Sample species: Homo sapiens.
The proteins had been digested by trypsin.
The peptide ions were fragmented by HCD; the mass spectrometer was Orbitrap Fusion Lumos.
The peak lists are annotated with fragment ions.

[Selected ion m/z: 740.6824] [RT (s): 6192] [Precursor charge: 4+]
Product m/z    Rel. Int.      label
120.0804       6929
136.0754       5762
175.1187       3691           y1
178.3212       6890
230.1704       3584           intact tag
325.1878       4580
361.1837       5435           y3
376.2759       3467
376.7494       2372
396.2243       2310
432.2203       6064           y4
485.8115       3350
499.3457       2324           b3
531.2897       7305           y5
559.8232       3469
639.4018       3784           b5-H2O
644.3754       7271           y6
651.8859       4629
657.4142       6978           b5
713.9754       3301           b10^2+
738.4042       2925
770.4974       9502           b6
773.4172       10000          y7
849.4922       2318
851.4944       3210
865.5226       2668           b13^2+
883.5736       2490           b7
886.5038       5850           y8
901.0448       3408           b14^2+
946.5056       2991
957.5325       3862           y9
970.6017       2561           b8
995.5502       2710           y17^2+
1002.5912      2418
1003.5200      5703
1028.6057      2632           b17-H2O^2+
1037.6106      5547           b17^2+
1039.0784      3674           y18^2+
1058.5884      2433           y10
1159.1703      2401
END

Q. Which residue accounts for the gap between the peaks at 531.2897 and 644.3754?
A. Gap 113.0857: leucine or isoleucine (L/I), residue mass 113.0841.

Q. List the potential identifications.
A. {"(tmt)-GLVASLISVK(tmt)DTSATTALELVAGER": "99%"}